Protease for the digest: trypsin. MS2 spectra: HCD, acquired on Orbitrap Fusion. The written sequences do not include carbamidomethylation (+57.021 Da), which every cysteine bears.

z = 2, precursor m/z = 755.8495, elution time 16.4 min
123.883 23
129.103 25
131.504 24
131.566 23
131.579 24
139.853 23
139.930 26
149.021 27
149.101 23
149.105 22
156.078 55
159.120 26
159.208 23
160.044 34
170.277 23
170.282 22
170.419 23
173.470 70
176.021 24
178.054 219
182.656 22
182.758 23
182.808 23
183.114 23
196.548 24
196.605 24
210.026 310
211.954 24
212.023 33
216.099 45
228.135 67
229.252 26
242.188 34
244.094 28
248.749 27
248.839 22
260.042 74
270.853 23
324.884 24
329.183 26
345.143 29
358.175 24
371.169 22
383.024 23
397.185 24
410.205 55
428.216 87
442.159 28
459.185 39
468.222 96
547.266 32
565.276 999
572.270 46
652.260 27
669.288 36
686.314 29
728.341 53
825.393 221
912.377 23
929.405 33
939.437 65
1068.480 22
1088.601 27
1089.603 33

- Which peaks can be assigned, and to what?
  156.078  y1 +H
371.169  y3 +SQ
468.222  y4 +P
565.276  y5 +P
728.341  y6 +Y
825.393  y7 +P
939.437  y8 +N
1068.480  y9 +E
228.135  b2 +LN
329.183  b3 +T
572.270  b5 +NE
686.314  b6 +N
547.266  y5-H2O
669.288  b6-NH3
929.405  b8-NH3
216.099  NT internal
244.094  NE internal
345.143  TNE internal
358.175  PYP internal
410.205  PPSQ internal
459.185  NTNE internal

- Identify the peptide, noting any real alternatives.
  LNTNENPYPPSQH (secure, 99%)

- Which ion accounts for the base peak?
  It is y5 at m/z 565.276: the last 5 residues (PPSQH), charge 1+.

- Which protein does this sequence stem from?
  Histidinol-phosphate aminotransferase (hisC, A0A2C9CC12, Kuenenia stuttgartiensis), residues 28 to 40.

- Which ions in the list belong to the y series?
  y1, y3, y4, y5, y6, y7, y8 and y9.